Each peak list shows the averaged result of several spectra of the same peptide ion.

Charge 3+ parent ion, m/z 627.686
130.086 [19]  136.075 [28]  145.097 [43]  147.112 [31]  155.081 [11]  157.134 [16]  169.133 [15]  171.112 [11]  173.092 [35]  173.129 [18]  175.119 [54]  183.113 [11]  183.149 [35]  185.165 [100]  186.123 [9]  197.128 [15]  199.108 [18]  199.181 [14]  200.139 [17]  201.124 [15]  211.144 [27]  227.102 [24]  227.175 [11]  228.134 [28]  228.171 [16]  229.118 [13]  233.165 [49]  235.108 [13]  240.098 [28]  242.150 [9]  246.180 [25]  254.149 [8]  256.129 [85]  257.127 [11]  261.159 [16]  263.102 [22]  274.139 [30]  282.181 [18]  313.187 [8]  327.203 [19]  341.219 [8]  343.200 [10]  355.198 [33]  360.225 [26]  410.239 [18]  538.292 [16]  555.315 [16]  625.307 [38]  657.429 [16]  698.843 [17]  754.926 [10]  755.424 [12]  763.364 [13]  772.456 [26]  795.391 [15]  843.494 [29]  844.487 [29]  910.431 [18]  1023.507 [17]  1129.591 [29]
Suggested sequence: TATVPLAQQQADALLNVK
Confidence: very strong, 99%
Monoisotopic mass: 1880.0367 Da
Intensity explained: 43%
Protein: Oligopeptide transport ATP-binding protein OppD (oppD, P76027)
Location: 6-23
Species: Escherichia coli
Peak assignments:
147.112: y1
246.180: y2
360.225: y3
657.429: y6
772.456: y7
843.494: y8
754.926: y14²⁺
173.092: b2
274.139: b3
130.086: y1-NH3
228.171: y2-H2O
343.200: y3-NH3
755.424: y7-NH3
155.081: b2-H2O
256.129: b3-H2O
355.198: b4-H2O
145.097: a2
282.181: internal PLA
313.187: internal LAQ
327.203: internal LNV
341.219: internal LLN
410.239: internal PLAQ
538.292: internal PLAQQ
257.127: b3-H2O+i
844.487: y8+i

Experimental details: Source organism: Escherichia coli. Note that fragmentation was by HCD.